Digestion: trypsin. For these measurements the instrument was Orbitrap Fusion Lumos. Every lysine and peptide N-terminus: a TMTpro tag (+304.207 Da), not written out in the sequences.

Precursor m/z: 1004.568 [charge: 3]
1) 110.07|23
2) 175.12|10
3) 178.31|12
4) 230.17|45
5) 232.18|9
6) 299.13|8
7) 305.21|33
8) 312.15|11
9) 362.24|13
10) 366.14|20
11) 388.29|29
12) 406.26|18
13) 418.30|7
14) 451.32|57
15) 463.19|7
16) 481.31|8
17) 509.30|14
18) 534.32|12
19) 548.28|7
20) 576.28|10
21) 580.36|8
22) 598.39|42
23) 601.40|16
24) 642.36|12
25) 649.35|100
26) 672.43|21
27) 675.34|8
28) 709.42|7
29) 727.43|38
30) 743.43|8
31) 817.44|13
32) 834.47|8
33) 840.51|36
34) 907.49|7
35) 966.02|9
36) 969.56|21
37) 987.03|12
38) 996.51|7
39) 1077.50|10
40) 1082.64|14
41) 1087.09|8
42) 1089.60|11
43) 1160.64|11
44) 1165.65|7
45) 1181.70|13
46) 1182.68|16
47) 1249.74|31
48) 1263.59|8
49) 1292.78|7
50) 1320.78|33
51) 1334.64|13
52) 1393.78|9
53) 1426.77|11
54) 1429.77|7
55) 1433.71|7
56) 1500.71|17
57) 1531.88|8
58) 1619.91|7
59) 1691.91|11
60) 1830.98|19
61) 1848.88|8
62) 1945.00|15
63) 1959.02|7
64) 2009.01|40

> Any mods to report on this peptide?
No modifications to list.

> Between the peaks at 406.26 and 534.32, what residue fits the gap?
The peaks are 128.06 apart, matching glutamine (Q) with residue mass 128.06.

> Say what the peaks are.
  649.35 b3
  451.32 y1
  598.39 y2
  727.43 y3
  840.51 y4
  305.21 whole tag
  1320.78 b7
  1249.74 b6
  969.56 y5
  672.43 int(PAKA)
  1830.98 b12
  406.26 b1
  601.40 int(PAK)
  1082.64 y6
  1181.70 y7
  817.44 b5
  534.32 b2
  1691.91 y12
  312.15 int(PDV)
  1393.78 y9
  299.13 int(PNS)
  1531.88 b9
  709.42 b8++
  907.49 b12-NH3++
  1292.78 a7

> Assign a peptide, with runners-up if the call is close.
* TQDPAKAPNSPDVLEIEFK, confident

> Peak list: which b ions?
b1, b2, b3, b5, b6, b7, b8, b9 and b12.